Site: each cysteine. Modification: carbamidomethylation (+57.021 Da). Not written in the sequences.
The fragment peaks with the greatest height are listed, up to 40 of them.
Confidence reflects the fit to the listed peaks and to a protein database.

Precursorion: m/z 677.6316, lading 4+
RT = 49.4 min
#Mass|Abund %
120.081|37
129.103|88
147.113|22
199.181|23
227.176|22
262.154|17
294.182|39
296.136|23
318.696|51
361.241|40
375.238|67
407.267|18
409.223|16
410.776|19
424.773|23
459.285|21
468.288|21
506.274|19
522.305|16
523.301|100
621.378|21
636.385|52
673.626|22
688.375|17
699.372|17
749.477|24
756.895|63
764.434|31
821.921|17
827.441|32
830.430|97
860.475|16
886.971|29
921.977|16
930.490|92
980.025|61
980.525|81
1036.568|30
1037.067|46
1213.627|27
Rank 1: KVTGHILVSLFGNKGNSKQYEIFK [near certain]
Formula: C125H199N33O34; Calculated monoisotopic mass: 2706.4857 Da; Precursor error: +4.3 ppm; Share of listed intensity explained: 89%; Backbone bonds with an ion: 14 of 23; From protein: Pancreatic triacylglycerol lipase (PNLIP, P16233); Position in protein: 367-390; Species: Homo sapiens; Order taken from the database: V2-H5, G12-K14, G15-K18, Y20-E21
Peak labels:
120.08 immonium F
129.10 y1-H2O
147.11 y1
199.18 int IL-CO
227.18 int IL
262.15 b5^2+
294.18 y2
296.14 int TGH
318.70 b6^2+
375.24 b7^2+
407.27 y3
409.22 int TGHI
424.77 b8^2+
459.29 b9-H2O^2+
468.29 b9^2+
506.27 b5-NH3
523.30 b5
636.39 b6
699.37 y5
749.48 b7
756.90 y13^2+
821.92 y14-NH3^2+
827.44 y6
830.43 y14^2+
860.48 y23^3+
886.97 y15^2+
921.98 y16-NH3^2+
930.49 y16^2+
980.03 y17^2+
980.53 y17^2+ isotope
1036.57 y18^2+
1037.07 y18^2+ isotope
1213.63 y10

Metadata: Sample source (organism): Homo sapiens. Digestion was done with trypsin. Peptides were fragmented with HCD.